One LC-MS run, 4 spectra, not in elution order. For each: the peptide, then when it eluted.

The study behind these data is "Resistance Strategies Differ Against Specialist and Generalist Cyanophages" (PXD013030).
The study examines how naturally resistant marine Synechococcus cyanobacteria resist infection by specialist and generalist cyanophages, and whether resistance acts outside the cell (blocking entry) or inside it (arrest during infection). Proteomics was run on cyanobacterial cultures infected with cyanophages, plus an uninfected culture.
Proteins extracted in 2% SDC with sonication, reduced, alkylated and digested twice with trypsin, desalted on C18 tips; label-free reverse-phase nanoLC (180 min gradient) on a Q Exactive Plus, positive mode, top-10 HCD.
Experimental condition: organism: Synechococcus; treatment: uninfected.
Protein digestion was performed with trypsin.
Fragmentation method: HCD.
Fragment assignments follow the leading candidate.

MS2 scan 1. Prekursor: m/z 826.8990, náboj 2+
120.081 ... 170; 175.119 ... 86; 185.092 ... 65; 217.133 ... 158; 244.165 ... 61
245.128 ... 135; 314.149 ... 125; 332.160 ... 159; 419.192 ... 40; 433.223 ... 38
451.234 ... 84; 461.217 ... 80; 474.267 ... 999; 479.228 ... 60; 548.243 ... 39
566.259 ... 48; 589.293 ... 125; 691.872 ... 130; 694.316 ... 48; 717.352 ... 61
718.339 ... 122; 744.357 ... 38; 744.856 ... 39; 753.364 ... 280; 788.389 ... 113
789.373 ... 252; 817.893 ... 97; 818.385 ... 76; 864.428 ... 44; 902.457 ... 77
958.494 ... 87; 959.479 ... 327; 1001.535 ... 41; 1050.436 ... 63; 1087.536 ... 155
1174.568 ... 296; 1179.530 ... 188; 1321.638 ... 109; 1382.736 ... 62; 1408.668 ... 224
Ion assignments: 175.119 is y1 +R | 474.267 is y4 +PTT | 589.293 is y5 +D | 718.339 is y6 +Q(+0.98) | 789.373 is y7 +A | 902.457 is y8 +L | 959.479 is y9 +G | 1087.536 is y10 +Q | 1174.568 is y11 +S | 1321.638 is y12 +F | 1408.668 is y13 +S | 753.364 is y14++ +P | 245.128 is b2 +FP | 332.160 is b3 +S | 479.228 is b4 +F | 566.259 is b5 +S | 694.316 is b6 +Q | 864.428 is b8 +GL | 1179.530 is b11 +AQ(+0.98)D | 744.357 is y14-H2O++ | 744.856 is y14-NH3++ | 314.149 is b3-H2O | 461.217 is b4-H2O | 217.133 is a2 | 451.234 is a4 | 817.893 is precursor-H2O++ | 818.385 is precursor-NH3++ | 185.092 is internal PS | 419.192 is internal PSFS | 120.081 is imm(F)
Call: FPSFSQGLAQ(+0.98)DPTTR [probable]
Retention time: 151.5 min

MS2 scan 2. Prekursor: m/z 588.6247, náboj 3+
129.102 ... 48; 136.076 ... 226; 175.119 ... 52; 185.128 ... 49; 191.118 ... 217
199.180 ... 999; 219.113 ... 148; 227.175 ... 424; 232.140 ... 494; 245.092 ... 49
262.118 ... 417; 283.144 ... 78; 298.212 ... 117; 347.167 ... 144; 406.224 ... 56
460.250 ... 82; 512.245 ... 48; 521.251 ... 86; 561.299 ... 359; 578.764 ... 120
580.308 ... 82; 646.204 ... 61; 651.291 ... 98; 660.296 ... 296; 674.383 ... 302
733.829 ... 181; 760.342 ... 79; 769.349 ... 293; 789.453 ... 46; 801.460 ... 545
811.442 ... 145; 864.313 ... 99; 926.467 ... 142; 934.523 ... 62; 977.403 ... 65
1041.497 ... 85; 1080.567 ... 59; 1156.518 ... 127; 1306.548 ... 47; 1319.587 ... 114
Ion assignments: 175.119 is y1 +R | 232.140 is y2 +G | 347.167 is y3 +D | 460.250 is y4 +I | 561.299 is y5 +T | 674.383 is y6 +I | 811.442 is y7 +H | 406.224 is y7++ | 926.467 is y8 +N(+0.98) | 1041.497 is y9 +D | 521.251 is y9++ | 1156.518 is y10 +D | 578.764 is y10++ | 1319.587 is y11 +Y | 660.296 is y11++ | 733.829 is y12++ +F | 769.349 is y13++ +A | 227.175 is b2 +LI | 298.212 is b3 +A | 512.245 is y9-H2O++ | 651.291 is y11-H2O++ | 760.342 is y13-H2O++ | 199.180 is a2 | 185.128 is internal IA | 191.118 is internal AF-CO | 219.113 is internal AF | 136.076 is imm(Y)
Call: LIAFYDDN(+0.98)HITIDGR [confident]
Retention time: 173.9 min

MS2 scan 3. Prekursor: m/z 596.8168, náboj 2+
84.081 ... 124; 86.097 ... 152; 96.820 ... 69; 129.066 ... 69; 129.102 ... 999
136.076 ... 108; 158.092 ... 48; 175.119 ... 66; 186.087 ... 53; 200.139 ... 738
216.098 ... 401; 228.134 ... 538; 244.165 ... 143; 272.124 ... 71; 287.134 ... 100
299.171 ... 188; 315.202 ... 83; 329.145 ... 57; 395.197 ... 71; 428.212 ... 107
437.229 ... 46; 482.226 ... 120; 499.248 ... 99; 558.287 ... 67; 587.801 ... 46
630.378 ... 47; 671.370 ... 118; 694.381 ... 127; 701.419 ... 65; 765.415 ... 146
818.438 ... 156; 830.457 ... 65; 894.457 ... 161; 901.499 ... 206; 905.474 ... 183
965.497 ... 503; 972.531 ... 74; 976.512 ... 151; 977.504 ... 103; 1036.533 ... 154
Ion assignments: 395.197 is y3 +M(+15.99)TK | 482.226 is y4 +S | 694.381 is y6 +VL | 765.415 is y7 +A | 894.457 is y8 +E | 965.497 is y9 +A | 1036.533 is y10 +A | 228.134 is b2 +(+57.02)-VA | 299.171 is b3 +A | 428.212 is b4 +E | 499.248 is b5 +A | 630.378 is y6-CH4SO | 701.419 is y7-CH4SO | 830.457 is y8-CH4SO | 901.499 is y9-CH4SO | 972.531 is y10-CH4SO | 129.102 is a1 | 200.139 is a2 | 587.801 is precursor-H2O++ | 272.124 is internal AAE | 84.081 is imm(K-NH3) | 86.097 is imm(L/I)
Call: (+57.02)-VAAEAVLSM(+15.99)TK [probable]
Retention time: 92.0 min

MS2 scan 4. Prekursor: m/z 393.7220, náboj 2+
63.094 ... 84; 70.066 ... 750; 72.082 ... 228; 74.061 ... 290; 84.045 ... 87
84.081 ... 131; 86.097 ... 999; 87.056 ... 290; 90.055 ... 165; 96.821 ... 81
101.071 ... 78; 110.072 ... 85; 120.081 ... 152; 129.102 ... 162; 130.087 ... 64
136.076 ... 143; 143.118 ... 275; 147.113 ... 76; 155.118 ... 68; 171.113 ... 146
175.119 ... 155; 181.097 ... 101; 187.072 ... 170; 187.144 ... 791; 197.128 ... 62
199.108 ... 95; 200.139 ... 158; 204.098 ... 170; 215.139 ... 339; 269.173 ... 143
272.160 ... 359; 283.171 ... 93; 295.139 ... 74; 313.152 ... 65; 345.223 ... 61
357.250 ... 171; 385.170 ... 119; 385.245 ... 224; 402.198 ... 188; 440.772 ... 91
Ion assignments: 90.055 is y1 +A | 204.098 is y2 +N | 402.198 is y4 +PT | 215.139 is b2 +TL | 272.160 is b3 +G | 385.245 is b4 +L | 187.072 is y2-NH3 | 385.170 is y4-NH3 | 197.128 is b2-H2O | 74.061 is a1 | 187.144 is a2 | 357.250 is a4 | 143.118 is internal LG-CO | 171.113 is internal LG | 181.097 is internal PT-H2O | 199.108 is internal PT | 295.139 is internal PTN-H2O | 313.152 is internal PTN | 70.066 is imm(P) | 86.097 is imm(L/I) | 87.056 is imm(N)
Call: TLGLPTNA [confident]
Retention time: 114.8 min